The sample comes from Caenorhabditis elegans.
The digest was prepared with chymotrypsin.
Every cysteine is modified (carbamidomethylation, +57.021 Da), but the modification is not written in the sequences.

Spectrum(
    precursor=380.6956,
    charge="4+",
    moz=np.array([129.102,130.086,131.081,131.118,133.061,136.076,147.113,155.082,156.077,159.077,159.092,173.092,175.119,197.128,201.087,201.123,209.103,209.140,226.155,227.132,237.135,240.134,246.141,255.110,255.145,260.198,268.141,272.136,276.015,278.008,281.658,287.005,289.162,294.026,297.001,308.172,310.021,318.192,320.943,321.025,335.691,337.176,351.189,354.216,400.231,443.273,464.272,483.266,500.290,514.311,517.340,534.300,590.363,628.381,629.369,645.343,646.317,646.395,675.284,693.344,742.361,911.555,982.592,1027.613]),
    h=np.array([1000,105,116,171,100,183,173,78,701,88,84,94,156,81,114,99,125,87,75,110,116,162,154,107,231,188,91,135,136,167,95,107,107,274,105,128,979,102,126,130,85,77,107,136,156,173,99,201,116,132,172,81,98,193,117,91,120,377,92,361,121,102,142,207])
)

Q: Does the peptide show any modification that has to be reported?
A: None.

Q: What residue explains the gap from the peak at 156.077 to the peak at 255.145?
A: Taking the difference yields 99.068, in agreement with valine (V), residue mass 99.068.

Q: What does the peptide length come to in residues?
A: It contains 14 residues.

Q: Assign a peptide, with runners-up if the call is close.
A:
1) DRKAAESAEAHVVH: 99%

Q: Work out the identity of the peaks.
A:
* 156.077 = y1
* 255.145 = y2
* 354.216 = y3
* 246.141 = y4^2
* 281.658 = y5^2
* 272.136 = b2
* 400.231 = b3
* 237.135 = y2-H2O
* 337.176 = y6-H2O^2
* 255.110 = b2-NH3
* 227.132 = b4-H2O^2

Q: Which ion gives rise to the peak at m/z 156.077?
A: m/z 156.077: y1, the last residue (H), charge 1+.

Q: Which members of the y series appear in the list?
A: y1, y2, y3, y4 and y5.

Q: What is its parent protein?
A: Major facilitator superfamily (MFS) profile domain-containing protein (mct-2, Q9UAT3), residues 291 to 304.